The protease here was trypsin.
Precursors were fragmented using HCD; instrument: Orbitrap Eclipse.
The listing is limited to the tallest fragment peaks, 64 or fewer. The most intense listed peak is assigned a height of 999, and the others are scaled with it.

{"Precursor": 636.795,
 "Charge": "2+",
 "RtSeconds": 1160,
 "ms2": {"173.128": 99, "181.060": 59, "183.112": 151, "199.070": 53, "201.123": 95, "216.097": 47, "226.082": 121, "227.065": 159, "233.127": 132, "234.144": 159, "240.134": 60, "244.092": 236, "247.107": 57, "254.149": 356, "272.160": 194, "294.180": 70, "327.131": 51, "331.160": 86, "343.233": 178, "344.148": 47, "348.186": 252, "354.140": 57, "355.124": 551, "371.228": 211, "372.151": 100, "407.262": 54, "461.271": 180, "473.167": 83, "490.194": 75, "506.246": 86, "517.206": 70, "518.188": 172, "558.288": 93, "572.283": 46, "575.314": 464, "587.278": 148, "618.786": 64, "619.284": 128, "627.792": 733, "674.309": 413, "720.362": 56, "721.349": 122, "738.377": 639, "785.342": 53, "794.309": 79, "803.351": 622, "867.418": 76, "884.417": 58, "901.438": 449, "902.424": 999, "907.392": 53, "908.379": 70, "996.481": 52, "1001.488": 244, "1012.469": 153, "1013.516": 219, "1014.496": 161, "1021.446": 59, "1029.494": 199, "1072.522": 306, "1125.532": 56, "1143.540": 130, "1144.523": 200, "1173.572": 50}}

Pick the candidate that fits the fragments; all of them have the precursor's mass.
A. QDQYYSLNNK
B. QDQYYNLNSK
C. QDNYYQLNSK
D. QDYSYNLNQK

B, i.e. QDQYYNLNSK.

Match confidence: secure
Interpreted peaks:
234.144  y2
348.186  y3
461.271  y4
575.314  y5
738.377  y6
901.438  y7
1029.494  y8
1144.523  y9
244.092  b2
372.151  b3
331.160  y3-NH3
558.288  y5-NH3
720.362  y6-H2O
721.349  y6-NH3
884.417  y7-NH3
1012.469  y8-NH3
506.246  y8-H2O++
226.082  b2-H2O
227.065  b2-NH3
354.140  b3-H2O
355.124  b3-NH3
517.206  b4-H2O
518.188  b4-NH3
794.309  b6-H2O
907.392  b7-H2O
908.379  b7-NH3
216.097  a2
627.792  precursor-H2O++
327.131  int(YY)